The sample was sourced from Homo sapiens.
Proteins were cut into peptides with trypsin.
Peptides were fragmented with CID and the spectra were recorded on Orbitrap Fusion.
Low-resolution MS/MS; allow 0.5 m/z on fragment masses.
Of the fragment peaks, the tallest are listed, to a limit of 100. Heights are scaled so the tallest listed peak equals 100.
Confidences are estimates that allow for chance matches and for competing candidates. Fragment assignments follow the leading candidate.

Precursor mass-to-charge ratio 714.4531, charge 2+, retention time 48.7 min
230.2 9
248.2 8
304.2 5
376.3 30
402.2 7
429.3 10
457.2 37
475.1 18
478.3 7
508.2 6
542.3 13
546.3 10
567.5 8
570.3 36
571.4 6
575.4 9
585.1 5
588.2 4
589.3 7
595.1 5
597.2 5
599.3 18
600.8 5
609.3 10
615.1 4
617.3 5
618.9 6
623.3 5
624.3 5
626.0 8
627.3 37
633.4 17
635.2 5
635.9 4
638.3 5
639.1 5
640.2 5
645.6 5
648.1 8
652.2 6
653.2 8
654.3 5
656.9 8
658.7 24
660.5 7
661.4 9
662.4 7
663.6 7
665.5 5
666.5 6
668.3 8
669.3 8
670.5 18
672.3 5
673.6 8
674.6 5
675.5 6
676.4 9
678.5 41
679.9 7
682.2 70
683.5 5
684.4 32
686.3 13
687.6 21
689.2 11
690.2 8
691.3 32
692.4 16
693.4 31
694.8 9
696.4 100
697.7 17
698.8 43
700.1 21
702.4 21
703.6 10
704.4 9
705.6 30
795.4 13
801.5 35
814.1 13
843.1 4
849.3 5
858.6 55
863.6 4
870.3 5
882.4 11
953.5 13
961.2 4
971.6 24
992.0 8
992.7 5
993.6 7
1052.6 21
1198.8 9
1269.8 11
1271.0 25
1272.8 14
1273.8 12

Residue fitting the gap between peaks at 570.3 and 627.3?
The gap comes to 57.0. The residue that fits is glycine (G), residue mass 57.0.

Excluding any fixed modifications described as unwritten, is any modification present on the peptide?
Yes, the peptide is modified: a TMT 6/10/11-plex tag on the N-terminus, acetylation on K2 and a TMT 6/10/11-plex tag on K10.

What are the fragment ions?
376.3 [y1], 429.3 [a2], 457.2 [b2], 542.3 [a3], 546.3 [y3], 570.3 [b3], 609.3 [b4-H2O], 627.3 [b4], 633.4 [y4], 704.4 [y5], 705.6 [precursor-H2O^2], 795.4 [b6], 801.5 [y6], 858.6 [y7], 882.4 [b7], 953.5 [b8], 971.6 [y8], 1052.6 [b9]

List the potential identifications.
[+229.1629]-GK[+42.0106]LGPASAVK[+229.1629] 99%

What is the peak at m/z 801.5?
The ion y6 accounts for m/z 801.5: the last 6 residues (PASAVK), charge 1+.

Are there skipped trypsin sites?
None present.

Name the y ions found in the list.
y1, y3, y4, y5, y6, y7 and y8.

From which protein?
Lysine-specific demethylase 2B (KDM2B, Q8NHM5), residues 587 to 596.